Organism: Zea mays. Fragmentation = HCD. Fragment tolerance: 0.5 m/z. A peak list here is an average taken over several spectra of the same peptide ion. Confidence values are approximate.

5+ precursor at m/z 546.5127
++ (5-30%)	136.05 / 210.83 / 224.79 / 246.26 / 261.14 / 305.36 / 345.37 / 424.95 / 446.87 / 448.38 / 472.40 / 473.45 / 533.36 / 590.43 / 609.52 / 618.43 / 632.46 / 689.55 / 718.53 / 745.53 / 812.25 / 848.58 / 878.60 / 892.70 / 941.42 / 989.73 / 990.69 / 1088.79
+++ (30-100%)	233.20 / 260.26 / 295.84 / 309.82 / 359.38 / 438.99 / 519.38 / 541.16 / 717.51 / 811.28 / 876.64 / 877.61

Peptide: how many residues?
Residues: 25.

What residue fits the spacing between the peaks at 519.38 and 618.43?
Gap of 99.05 observed, consistent with residue mass 99.07 for valine (V).

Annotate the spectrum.
359.38: y3 +ALR
472.40: y4 +L
609.52: y5 +H
305.36: y5 2+
876.64: y8 +PAV
438.99: y8 2+
989.73: y9 +I
1088.79: y10 +V
811.28: y15 2+
541.16: y15 3+
892.70: y16 2+ +Y
941.42: y17 2+ +P
448.38: b4
224.79: b4 2+
519.38: b5 +A
260.26: b5 2+
618.43: b6 +V
309.82: b6 2+
717.51: b7 +V
848.58: b8 +M
424.95: b8 2+
590.43: a6
689.55: a7
136.05: imm(Y)
718.53: b7 M+1
877.61: y8 M+1
990.69: y9 M+1

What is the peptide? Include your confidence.
GRPHAVVMPYPLQGHVIPAVHLALR
Confidence: high

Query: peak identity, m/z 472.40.
m/z 472.40 is identified as y4, representing the last 4 residues (LALR), charge 1+.

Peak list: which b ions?
b4, b5, b6, b7 and b8.